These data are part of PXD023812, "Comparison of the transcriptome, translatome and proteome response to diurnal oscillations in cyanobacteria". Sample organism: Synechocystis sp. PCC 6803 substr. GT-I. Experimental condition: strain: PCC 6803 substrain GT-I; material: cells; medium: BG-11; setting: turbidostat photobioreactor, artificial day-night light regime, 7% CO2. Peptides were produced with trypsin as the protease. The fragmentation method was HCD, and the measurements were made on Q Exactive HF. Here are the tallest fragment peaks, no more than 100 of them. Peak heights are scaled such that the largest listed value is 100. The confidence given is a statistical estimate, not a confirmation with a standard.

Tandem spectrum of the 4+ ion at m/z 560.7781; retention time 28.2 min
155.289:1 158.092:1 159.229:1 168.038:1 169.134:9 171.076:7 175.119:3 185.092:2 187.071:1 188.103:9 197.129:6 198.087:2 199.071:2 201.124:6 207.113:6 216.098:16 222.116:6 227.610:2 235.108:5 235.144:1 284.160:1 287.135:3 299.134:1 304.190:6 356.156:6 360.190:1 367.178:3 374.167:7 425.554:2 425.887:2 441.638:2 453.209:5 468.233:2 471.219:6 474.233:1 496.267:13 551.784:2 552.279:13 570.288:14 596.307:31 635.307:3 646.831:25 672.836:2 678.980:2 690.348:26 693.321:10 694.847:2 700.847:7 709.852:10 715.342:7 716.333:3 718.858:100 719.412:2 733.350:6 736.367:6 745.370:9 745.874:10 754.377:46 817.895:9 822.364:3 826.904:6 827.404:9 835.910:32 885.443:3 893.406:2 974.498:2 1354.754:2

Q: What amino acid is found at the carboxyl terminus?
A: Arginine (R).

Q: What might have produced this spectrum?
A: NTASPVYAGSTAESLRGTSAGSR
Match confidence: 0.99

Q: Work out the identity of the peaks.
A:
mz,ion
158.09,y1-NH3
169.13,int. PV-CO
175.12,y1
185.09,int. SP
188.10,a2
197.13,int. PV
198.09,b2-H2O
199.07,b2-NH3
201.12,int. SL
207.11,int. YA-CO
216.10,b2
235.11,int. YA
284.16,int. SPV
287.14,b3
356.16,b4-H2O
360.19,int. PVY
374.17,b4
453.21,b5-H2O
471.22,b5
496.27,y10^2
551.78,y11-H2O^2
552.28,b6-H2O
570.29,b6
596.31,y12^2
635.31,y7
646.83,y13^2
690.35,y14^2
709.85,y15-H2O^2
715.34,b7-H2O
718.86,y15^2
733.35,b7
745.37,y16-H2O^2
745.87,y16-H2O^2 M+1
754.38,y16^2
826.90,y17-H2O^2
827.40,y17-H2O^2 M+1
835.91,y17^2
885.44,y18^2
974.50,y10-NH3

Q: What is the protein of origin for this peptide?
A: Phycobilisome 32.1 kDa linker polypeptide, phycocyanin-associated, rod 2 (cpcC2, P73204), residues 197 to 219.